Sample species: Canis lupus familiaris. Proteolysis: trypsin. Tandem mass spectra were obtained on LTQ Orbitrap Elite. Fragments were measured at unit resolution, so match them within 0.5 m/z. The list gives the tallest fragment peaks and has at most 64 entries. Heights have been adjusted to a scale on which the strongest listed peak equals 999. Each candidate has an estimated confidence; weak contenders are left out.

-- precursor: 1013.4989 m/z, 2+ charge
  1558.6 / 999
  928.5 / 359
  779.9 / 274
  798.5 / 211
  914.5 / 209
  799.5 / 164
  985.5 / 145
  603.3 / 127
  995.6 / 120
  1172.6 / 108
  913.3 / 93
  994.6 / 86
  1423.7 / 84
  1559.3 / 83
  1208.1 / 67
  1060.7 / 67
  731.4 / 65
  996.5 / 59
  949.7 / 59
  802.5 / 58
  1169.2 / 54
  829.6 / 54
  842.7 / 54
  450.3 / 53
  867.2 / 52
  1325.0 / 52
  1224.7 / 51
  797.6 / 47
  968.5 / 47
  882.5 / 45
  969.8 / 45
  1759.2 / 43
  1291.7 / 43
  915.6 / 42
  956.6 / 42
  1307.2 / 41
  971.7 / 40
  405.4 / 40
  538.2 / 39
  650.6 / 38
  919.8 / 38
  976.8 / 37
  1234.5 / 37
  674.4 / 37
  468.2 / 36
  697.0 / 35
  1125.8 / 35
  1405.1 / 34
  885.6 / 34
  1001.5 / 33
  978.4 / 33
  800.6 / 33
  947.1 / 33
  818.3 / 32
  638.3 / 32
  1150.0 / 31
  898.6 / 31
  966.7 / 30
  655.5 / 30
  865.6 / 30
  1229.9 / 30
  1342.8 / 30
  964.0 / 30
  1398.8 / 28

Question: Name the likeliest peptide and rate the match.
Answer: VAPTVPC[Carbamidomethyl]LQEEAGAPSGGTGK [99%]

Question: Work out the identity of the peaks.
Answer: 603.3 = y(7)+ | 674.4 = y(8)+ | 731.4 = y(9)+ | 802.5 = y(10)+ | 1060.7 = y(12)+ | 1558.6 = y(16)+ | 779.9 = y(16)++ | 829.6 = y(17)++ | 928.5 = y(19)++ | 964.0 = y(20)++ | 468.2 = b(5)+ | 966.7 = b(9)+ | 1224.7 = b(11)+ | 1423.7 = b(14)+ | 913.3 = y(11)-H2O+ | 914.5 = y(11)-NH3+ | 450.3 = b(5)-H2O+ | 949.7 = b(9)-NH3+ | 915.6 = y(11)-NH3+ M+1

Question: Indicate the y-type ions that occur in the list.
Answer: y7, y8, y9, y10, y12, y16, y17, y19 and y20.

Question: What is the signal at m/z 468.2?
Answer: The peak at m/z 468.2 is b(5)+: the first 5 residues (VAPTV), charge 1+.